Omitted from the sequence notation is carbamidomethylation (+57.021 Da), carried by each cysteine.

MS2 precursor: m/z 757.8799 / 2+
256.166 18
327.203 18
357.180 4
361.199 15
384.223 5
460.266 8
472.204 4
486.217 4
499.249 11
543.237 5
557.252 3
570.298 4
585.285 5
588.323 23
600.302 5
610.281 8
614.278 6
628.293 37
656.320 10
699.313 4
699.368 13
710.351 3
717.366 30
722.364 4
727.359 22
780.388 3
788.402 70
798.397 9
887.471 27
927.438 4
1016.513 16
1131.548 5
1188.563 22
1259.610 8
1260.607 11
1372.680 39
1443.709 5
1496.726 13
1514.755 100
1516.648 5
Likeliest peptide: AALAGDEVAEQVWR (confidence 99%)
Molecular formula: C66H103N19O22; Calculated mass: 1513.7525 Da; Error: -4.8 ppm; Explained intensity: 88%; Cleavages seen: 12 of 13; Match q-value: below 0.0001; Protein's organism: Akkermansia muciniphila; Neutral mass: 1513.745 Da; Stretches of unproven order: W13-R14
Assigned peaks: 1514.755 = precursor; 788.402 = y6; 1372.680 = y12; 628.293 = b7; 717.366 = y5; 887.471 = y7; 588.323 = y4; 1188.563 = y10; 727.359 = b8; 327.203 = b4; 256.166 = b3; 1016.513 = y8; 361.199 = y2; 699.368 = a8; 1260.607 = y11 iso1; 499.249 = b6; 798.397 = b9; 1259.610 = y11; 460.266 = y3; 610.281 = b7-H2O; 384.223 = b5; 1443.709 = y13; 1131.548 = y9; 722.364 = y13^2+; 927.438 = b10; 780.388 = b9-H2O

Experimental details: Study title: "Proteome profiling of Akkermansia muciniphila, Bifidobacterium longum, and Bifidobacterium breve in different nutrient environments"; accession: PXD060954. Source species: Akkermansia muciniphila ATCC BAA-835. The sample: strain: ATCC BAA-835; treatment: monoculture; medium: BHI base medium; material: cell pellet; time: 24 h. The proteins underwent trypsin digestion. The instrument used was timsTOF Pro.